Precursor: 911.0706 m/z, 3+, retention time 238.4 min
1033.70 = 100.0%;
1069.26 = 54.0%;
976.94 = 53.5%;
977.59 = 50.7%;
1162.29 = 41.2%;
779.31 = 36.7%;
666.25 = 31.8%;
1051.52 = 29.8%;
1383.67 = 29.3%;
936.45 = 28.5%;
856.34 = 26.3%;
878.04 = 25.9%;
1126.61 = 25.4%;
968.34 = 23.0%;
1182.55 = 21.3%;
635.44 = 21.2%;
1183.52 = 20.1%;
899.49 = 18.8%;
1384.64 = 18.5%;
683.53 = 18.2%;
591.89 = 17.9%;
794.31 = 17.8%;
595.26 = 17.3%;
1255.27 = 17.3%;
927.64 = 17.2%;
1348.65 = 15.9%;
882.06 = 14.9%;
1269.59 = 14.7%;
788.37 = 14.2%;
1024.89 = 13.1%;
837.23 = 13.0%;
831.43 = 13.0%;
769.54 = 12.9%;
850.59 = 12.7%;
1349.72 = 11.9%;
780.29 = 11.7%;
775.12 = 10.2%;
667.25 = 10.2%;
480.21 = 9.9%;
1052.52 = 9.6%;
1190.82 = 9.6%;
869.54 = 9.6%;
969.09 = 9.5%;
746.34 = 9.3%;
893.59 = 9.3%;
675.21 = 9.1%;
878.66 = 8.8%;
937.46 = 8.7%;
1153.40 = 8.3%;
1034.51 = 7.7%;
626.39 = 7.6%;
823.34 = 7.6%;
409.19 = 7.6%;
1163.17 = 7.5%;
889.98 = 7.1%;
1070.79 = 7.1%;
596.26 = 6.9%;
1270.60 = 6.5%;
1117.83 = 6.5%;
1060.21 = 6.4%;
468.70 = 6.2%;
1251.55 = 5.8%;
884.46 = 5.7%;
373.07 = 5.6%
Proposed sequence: [TMT6plex]-SEFDDIDMSNPNC[Carbamidomethyl]VVIADAGEGF
Match confidence: 99%
Modified residues: a TMT 6/10/11-plex tag on the N-terminus and carbamidomethylation on C13
Theoretical neutral mass: 2730.1992 Da
Mass error: -3.4 ppm
Intensity explained: 67%
Neutral mass: 2730.190 Da
Cleavage: one end was not made by the enzyme
Residues the ladder does not order: S1-D5, P11-C13, G22-F23
Peak assignments:
mz,ion
409.19,y(4)
468.70,b(6)++
480.21,y(5)
595.26,y(6)
596.26,y(6) M+1
666.25,y(7)
667.25,y(7) M+1
779.31,y(8)
780.29,y(8) M+1
823.34,b(5)
878.04,b(13)++
927.64,b(14)++
936.45,b(6)
937.46,b(6) M+1
976.94,b(15)++
977.59,y(10)
1033.70,b(16)++
1051.52,b(7)
1052.52,b(7) M+1
1060.21,b(17)-H2O++
1069.26,b(17)++
1126.61,b(18)++
1162.29,b(19)++
1182.55,b(8)
1183.52,b(8) M+1
1190.82,b(20)++
1255.27,b(21)++
1269.59,b(9)
1270.60,b(9) M+1
1348.65,y(13)
1349.72,y(13) M+1
1383.67,b(10)
1384.64,b(10) M+1

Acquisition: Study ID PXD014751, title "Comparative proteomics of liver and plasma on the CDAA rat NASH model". Source organism: Rattus norvegicus. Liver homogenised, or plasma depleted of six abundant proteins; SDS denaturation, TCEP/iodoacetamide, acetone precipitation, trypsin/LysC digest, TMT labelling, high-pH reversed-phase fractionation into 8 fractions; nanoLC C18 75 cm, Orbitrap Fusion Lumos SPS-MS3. Conditions of this sample: strain: Han Wistar (RjHan:WI); time: 12 weeks on diet; diet: CDAA and CSAA animals mixed in one TMT plex. enzyme=trypsin. Spectra from Orbitrap Fusion Lumos, fragmentation method CID. MS2 resolution: low (0.5 m/z tolerance).